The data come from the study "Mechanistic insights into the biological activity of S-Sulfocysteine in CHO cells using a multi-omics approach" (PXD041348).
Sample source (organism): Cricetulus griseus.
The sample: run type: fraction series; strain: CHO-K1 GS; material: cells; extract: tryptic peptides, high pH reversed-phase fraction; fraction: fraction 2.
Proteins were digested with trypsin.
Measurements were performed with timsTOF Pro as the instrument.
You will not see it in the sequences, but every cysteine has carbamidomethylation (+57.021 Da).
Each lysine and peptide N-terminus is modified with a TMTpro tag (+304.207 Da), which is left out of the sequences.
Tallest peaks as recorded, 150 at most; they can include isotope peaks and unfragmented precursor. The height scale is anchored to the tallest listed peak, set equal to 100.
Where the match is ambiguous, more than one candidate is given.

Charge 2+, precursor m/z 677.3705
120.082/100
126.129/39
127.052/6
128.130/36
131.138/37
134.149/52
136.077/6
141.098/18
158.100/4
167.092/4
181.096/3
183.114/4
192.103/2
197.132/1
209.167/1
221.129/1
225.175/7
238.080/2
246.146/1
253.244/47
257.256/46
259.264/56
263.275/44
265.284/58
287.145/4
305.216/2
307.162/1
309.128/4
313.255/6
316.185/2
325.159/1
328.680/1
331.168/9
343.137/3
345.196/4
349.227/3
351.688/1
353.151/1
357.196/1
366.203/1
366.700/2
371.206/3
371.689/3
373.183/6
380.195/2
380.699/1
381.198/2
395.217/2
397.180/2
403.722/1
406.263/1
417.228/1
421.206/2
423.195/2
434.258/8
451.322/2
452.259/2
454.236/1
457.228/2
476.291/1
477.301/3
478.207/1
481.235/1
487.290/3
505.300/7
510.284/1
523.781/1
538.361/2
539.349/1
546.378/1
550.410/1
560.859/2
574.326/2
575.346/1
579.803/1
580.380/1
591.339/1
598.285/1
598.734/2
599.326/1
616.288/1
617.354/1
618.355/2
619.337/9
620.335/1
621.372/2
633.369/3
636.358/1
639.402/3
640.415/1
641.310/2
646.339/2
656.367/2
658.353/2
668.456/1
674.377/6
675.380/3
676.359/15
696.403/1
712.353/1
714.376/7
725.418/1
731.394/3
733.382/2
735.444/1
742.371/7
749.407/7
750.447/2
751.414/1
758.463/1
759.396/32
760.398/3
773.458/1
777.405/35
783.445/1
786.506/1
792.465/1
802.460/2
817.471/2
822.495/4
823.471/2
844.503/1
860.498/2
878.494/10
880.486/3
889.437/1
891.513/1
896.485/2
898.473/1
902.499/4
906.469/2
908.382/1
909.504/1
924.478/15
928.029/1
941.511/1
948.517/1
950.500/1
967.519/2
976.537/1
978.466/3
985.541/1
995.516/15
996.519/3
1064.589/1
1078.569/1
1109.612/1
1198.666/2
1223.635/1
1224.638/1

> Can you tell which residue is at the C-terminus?
Leucine or isoleucine, i.e. L/I.

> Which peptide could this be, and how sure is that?
EANGTFALNL, confident

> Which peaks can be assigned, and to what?
120.082: immonium F
126.129: reporter
128.130: reporter
131.138: reporter
134.149: reporter
246.146: y2
305.216: intact tag
406.263: a1
434.258: b1
477.301: a2
487.290: b2-H2O
505.300: b2
591.339: a3
619.337: b3
620.335: b3 M+1
658.353: b4-H2O
759.396: b5-H2O
760.398: b5-H2O M+1
777.405: b5
896.485: a6
906.469: b6-H2O
924.478: b6
967.519: a7
995.516: b7
996.519: b7 M+1

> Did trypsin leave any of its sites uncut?
None present.

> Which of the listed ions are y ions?
y2.